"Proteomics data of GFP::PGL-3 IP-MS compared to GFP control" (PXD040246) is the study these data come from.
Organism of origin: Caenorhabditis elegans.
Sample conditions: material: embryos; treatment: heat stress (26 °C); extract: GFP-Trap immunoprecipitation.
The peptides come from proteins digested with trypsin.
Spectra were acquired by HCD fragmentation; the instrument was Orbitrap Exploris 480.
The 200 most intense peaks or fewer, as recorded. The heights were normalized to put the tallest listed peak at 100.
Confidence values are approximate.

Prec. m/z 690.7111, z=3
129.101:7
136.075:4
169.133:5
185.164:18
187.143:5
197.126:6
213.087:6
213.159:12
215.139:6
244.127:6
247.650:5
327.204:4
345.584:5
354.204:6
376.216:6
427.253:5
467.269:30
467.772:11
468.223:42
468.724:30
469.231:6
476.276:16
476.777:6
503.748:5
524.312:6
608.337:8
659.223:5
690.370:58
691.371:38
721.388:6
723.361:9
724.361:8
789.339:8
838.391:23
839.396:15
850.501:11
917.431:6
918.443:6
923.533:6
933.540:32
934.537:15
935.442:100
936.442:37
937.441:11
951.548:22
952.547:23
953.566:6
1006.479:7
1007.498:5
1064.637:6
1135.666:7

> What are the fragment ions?
129.10 y1-H2O; 169.13 int PV-CO; 185.16 a2; 187.14 int TL-CO; 197.13 int PV; 213.09 int PN[Deamidated]; 213.16 b2; 215.14 int TL; 244.13 int DK; 376.22 b7++; 467.27 b9-H2O++; 467.77 b9-H2O++ 13C; 468.22 y8++; 468.72 y8++ 13C; 476.28 b9++; 476.78 b9++ 13C; 503.75 y9++; 608.34 y5; 723.36 y6; 724.36 y6 13C; 838.39 y7; 839.40 y7 13C; 850.50 b8; 917.43 y8-H2O; 933.54 b9-H2O; 934.54 b9-H2O 13C; 935.44 y8; 936.44 y8 13C; 937.44 y8 13C2; 951.55 b9; 952.55 b9 13C; 1006.48 y9; 1064.64 b10; 1135.67 b11

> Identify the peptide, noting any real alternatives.
1) LVDKPTPVTLAPN[Deamidated]DFSNIK, probability 98%

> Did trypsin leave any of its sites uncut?
Zero missed sites.